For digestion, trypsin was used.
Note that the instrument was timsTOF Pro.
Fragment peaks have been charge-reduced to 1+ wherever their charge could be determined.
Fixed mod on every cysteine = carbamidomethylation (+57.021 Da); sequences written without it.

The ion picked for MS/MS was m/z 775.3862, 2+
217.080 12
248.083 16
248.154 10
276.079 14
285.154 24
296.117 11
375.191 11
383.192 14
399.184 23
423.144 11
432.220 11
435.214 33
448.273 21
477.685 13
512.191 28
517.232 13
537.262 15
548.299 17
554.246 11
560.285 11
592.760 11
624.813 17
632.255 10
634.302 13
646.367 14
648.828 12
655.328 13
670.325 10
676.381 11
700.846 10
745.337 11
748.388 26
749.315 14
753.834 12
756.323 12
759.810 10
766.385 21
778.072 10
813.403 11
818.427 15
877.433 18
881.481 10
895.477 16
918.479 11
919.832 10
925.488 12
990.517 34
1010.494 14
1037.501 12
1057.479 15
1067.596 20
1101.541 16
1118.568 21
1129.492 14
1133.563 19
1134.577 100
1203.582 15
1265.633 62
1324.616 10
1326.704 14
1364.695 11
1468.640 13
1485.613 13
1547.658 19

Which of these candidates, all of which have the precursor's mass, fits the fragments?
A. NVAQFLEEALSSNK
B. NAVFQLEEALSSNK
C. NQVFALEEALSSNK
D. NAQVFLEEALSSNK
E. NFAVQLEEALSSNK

B, which is NAVFQLEEALSSNK. Matched b and y ions by option: 8 for A, 11 for B, 6 for C, 7 for D and 8 for E.

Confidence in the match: fairly high, 90%
Labelled peaks: y_4+ (435.214); y_5+ (548.299); y_7+ (748.388); y_8+ (877.433); y_9+ (990.517); y_10+ (1118.568); y_11+ (1265.633); y_12+ (1364.695); b_3+ (285.154); b_4+ (432.220); b_5+ (560.285); y_10-NH3+ (1101.541); y_11-NH3++ (624.813); p-H2O++ (766.385)